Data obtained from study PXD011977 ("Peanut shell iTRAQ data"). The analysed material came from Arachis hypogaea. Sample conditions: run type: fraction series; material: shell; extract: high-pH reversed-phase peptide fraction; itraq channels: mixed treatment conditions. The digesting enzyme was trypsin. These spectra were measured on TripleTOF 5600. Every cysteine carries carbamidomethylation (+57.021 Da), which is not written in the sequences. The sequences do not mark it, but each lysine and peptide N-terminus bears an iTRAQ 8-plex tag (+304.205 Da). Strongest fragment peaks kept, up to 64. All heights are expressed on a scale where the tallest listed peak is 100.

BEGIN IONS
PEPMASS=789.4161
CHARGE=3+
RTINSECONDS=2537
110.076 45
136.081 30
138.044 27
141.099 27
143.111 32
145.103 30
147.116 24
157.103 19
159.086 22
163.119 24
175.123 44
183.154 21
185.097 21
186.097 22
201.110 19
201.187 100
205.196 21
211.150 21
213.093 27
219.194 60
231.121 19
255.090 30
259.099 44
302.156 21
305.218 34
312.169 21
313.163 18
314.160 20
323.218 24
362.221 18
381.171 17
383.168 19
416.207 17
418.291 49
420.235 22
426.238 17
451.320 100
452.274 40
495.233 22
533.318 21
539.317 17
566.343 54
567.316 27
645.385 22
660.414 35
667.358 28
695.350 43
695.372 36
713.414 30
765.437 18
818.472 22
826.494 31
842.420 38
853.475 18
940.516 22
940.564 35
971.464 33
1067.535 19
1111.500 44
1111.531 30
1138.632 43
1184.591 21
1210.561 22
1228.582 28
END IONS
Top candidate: FNEFEGTVPSQLFDK
Certainty: 0.99
Formula: C95[13C]14H164N24[15N]2O32; Calculated mass: 2365.2415 Da; Matched intensity: 23%; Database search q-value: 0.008
Peak labels: [(451.320, "y1"), (566.343, "y2"), (713.414, "y3"), (826.494, "y4"), (1138.632, "y7"), (452.274, "b1"), (695.372, "b3"), (842.420, "b4"), (971.464, "b5"), (1111.531, "b7-H2O")]